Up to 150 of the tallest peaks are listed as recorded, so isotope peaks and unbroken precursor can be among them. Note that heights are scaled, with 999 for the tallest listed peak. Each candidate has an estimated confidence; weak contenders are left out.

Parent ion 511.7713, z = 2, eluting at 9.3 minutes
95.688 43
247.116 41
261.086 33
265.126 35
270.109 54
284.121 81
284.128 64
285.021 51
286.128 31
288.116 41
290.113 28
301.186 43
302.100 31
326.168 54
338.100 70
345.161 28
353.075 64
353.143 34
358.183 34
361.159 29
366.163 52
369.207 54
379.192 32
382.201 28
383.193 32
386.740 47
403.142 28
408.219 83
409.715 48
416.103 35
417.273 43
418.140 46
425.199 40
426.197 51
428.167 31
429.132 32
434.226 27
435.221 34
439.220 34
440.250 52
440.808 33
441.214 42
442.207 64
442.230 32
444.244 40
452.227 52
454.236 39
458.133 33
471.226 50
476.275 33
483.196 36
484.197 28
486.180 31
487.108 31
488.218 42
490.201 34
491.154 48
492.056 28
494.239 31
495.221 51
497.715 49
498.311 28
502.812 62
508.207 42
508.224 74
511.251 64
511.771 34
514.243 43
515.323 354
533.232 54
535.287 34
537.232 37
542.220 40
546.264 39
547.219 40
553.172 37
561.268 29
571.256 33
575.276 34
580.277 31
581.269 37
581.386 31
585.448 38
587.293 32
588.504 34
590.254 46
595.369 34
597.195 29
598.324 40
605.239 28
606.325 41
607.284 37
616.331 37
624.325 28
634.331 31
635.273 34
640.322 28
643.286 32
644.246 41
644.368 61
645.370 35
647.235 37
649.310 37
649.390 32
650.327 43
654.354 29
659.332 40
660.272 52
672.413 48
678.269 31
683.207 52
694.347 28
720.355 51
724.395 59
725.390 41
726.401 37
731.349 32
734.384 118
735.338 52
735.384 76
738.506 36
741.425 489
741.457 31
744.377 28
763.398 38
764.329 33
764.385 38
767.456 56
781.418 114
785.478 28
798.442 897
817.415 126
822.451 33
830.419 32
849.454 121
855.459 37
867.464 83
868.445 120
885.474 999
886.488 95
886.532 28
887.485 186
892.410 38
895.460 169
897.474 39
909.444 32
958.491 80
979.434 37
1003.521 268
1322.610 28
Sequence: HSGPEVQLR
Estimated confidence: 0.99
Lower-ranked matches: none found
PTMs: none | Monoisotopic mass: 1021.5305 Da | Share of listed intensity explained: 38% | Protein: Latexin isoform X1 (lxn, A0A6P6LAS1) | Residues: 133-141 | Order taken from the database: L8-R9
Ions assigned:
y8	885.47
y7	798.44
y6	741.43
y4	515.32
y8-17	868.45
y7-17	781.42
y8-18	867.46
internal-GPE	284.12
y5	644.37
y6-17	724.40
internal-PEV	326.17
b7	735.34
b5	508.21
b6	607.28
y5 isotope	645.37
b5-18	490.20
precursor(2+)	511.77
internal-GPEV	383.19
b8-18	830.42
b4-18	361.16

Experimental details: Peptides were generated by digestion with trypsin. For these measurements the instrument was timsTOF Pro.